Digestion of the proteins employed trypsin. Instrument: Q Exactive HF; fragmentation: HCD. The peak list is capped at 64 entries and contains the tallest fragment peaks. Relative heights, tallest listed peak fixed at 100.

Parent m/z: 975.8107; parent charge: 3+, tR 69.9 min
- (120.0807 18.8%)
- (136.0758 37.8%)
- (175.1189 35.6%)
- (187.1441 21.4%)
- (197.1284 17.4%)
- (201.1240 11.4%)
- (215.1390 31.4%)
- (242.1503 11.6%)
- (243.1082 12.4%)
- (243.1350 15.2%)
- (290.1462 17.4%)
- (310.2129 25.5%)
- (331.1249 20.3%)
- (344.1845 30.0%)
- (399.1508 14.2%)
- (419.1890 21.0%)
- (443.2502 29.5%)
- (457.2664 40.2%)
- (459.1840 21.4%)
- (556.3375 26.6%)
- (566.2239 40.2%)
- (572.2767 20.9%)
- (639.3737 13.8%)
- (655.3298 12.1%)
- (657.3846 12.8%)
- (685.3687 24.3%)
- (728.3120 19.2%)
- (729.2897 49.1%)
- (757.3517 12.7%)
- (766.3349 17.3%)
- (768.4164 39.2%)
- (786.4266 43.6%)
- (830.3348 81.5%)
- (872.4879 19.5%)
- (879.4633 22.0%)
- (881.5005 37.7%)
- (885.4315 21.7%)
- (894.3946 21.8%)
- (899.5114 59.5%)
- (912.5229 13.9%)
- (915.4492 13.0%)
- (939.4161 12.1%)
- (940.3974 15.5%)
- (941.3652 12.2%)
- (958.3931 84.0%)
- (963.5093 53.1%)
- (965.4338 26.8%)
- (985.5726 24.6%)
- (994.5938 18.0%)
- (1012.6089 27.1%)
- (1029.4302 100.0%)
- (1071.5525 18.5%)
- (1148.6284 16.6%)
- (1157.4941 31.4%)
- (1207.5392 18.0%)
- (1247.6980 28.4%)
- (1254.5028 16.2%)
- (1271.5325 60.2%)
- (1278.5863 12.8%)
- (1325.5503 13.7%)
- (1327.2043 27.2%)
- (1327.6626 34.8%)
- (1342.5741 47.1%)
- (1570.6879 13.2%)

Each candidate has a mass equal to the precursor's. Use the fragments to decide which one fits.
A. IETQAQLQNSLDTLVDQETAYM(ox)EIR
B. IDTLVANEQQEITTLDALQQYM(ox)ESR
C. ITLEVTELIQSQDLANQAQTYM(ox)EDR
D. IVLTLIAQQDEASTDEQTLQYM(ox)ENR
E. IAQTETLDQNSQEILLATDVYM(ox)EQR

Choice C, ITLEVTELIQSQDLANQAQTYM(ox)EDR.

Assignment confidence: 0.99
Fragment matches: 175.1189 y1, 290.1462 y2, 419.1890 y3, 566.2239 y4, 729.2897 y5, 830.3348 y6, 958.3931 y7, 1029.4302 y8, 1157.4941 y9, 1271.5325 y10, 1342.5741 y11, 1570.6879 y13, 215.1390 b2, 457.2664 b4, 556.3375 b5, 657.3846 b6, 786.4266 b7, 899.5114 b8, 766.3349 y6-CH4SO, 894.3946 y7-CH4SO, 941.3652 y7-NH3, 965.4338 y8-CH4SO, 1207.5392 y10-CH4SO, 1254.5028 y10-NH3, 1325.5503 y11-NH3, 197.1284 b2-H2O, 310.2129 b3-H2O, 639.3737 b6-H2O, 768.4164 b7-H2O, 881.5005 b8-H2O, 994.5938 b9-H2O, 187.1441 a2, 201.1240 internal VT, 242.1503 internal IQ, 243.1082 internal NQ, 243.1350 internal LE, 331.1249 internal SQD, 344.1845 internal TLE, 443.2502 internal TLEV, 459.1840 internal QSQD, 136.0758 imm. Y